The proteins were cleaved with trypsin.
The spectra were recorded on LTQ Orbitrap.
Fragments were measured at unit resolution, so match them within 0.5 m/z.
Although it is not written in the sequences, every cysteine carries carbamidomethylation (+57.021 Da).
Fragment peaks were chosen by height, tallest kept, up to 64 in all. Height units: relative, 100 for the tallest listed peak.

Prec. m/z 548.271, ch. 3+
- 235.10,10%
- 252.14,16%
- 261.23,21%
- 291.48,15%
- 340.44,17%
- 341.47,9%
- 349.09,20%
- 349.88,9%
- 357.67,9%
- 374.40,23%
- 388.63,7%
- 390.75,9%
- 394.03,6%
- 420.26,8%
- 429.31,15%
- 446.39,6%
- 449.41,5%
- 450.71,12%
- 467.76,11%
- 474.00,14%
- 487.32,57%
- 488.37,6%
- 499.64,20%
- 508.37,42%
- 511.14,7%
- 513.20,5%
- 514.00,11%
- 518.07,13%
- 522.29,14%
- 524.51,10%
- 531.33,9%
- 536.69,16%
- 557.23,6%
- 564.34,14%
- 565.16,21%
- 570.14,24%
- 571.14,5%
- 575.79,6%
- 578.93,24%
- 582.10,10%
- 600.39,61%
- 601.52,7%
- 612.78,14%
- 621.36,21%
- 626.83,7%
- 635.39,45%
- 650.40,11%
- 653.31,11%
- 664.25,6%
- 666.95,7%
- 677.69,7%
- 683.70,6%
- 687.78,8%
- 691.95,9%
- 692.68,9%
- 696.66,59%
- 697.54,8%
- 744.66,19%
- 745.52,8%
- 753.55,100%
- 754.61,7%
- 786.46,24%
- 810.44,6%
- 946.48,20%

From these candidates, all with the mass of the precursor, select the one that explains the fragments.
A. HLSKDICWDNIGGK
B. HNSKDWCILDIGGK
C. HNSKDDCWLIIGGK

The answer is C. Matched b and y ions: 10 for A, 11 for B and 22 for C.

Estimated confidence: 99%
Peak labels: 235.10: b2-NH3, 252.14: b2, 261.23: y3, 394.03: y7^2, 420.26: b7-H2O^2, 429.31: b7^2, 474.00: y8^2, 487.32: y5, 488.37: y5 isotope, 513.20: b8-H2O^2, 522.29: b8^2 or y9-H2O^2, 531.33: y9^2, 578.93: b9^2, 600.39: y6, 601.52: y6 isotope, 635.39: b10^2, 653.31: y11^2, 691.95: b11^2, 696.66: y12^2, 753.55: y13^2, 786.46: y7, 946.48: y8